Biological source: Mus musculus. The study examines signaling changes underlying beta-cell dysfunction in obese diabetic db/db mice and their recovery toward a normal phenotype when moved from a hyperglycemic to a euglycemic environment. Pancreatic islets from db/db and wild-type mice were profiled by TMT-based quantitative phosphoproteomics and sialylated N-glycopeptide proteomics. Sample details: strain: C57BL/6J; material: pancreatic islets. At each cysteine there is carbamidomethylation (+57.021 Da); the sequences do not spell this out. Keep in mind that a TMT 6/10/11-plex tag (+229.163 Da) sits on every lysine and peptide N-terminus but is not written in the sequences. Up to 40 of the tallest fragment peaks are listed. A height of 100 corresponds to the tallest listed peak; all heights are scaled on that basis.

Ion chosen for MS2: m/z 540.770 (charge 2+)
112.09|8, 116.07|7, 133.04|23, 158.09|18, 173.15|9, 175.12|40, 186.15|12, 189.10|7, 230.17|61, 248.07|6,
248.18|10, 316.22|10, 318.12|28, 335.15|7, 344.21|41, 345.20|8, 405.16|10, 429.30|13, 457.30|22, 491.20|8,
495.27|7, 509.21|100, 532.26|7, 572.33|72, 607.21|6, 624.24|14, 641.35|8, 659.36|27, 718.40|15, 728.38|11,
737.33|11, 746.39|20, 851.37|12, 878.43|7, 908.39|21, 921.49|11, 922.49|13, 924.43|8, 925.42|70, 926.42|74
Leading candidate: NIN[Deamidated]SSCR (near certain, 99%)
PTMs: deamidation on N3
Chemical formula: C39[13C]4H74N13[15N]O16S
Calculated mass: 1079.5232 Da
Share of listed intensity explained: 68%
Cleavages seen: 6 of 6
Taxon: Mus musculus
Precursor neutral mass: 1079.525 Da
Order not shown by the fragments: none
Fragment annotation:
  112.09 imm(R-NH3)
  133.04 imm(C(cam))
  158.09 y1-NH3
  175.12 y1
  230.17 cleaved tag
  248.07 int(SC)
  316.22 a1
  318.12 y2-NH3
  335.15 y2
  344.21 b1
  405.16 y3-NH3
  429.30 a2
  457.30 b2
  491.20 y4-H2O
  509.21 y4
  532.26 precursor-NH3 2+
  572.33 b3
  607.21 y5-NH3
  624.24 y5
  641.35 b4-H2O
  659.36 b4
  718.40 a5
  728.38 b5-H2O
  737.33 y6
  746.39 b5